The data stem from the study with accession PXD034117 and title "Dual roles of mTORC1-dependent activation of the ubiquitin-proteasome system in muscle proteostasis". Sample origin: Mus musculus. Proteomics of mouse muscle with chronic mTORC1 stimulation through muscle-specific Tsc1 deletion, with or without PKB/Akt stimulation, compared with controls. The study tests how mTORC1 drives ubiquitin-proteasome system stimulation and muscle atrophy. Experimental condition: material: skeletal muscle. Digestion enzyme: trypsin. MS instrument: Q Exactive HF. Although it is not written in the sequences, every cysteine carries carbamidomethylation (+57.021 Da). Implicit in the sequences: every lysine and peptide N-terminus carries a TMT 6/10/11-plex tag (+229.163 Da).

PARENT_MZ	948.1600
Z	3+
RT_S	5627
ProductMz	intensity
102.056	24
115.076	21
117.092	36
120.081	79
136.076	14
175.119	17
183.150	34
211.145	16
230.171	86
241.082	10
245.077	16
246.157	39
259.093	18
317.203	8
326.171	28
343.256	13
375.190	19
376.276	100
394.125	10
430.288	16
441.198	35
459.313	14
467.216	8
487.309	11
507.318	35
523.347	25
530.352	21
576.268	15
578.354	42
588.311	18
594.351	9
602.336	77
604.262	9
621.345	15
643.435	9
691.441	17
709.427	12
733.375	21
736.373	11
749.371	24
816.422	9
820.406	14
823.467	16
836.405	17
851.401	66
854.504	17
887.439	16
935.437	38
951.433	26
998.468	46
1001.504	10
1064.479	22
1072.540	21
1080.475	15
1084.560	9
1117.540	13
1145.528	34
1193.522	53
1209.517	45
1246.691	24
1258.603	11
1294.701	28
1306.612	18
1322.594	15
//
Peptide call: SLGDM[Oxidation]SDEELLLPIDDYLAMK (high, 99%)
Modified residues: oxidation on M5
Chemical formula: C119[13C]8H206N24[15N]2O42S2
Monoisotopic mass: 2841.4433 Da
Mass error: +5.2 ppm
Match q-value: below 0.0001
Measured neutral mass: 2841.458 Da
Order not shown by the fragments: P13-I14
What each peak is:
- Imm-E, 102.056
- Imm-Y, 136.076
- intact tag, 230.171
- b_1, 317.203
- int. PID, 326.171
- y_1, 376.276
- int. DDY, 394.125
- b_2, 430.288
- int. PIDD, 441.198
- a_3, 459.313
- b_3, 487.309
- y_2, 507.318
- y_3, 578.354
- b_4, 602.336
- int. PIDDY, 604.262
- y_4, 691.441
- b_5, 749.371
- b_6, 836.405
- y_5, 854.504
- b_7-64, 887.439
- b_7, 951.433
- b_8, 1080.475
- y_7, 1084.560
- b_9, 1209.517
- b_10-64, 1258.603
- y_9, 1294.701
- b_10, 1322.594
Apparently also in the isolation window: IYDDDFFQNLDGVANALDNIDAR, 3+, precursor 948.47. Ions: y_1 175.119, y_2 246.157, y_5 588.311, b_3 621.345, b_4 736.373, y_7 816.422, b_5 851.401, b_6 998.468, y_9 1001.504, y_10 1072.540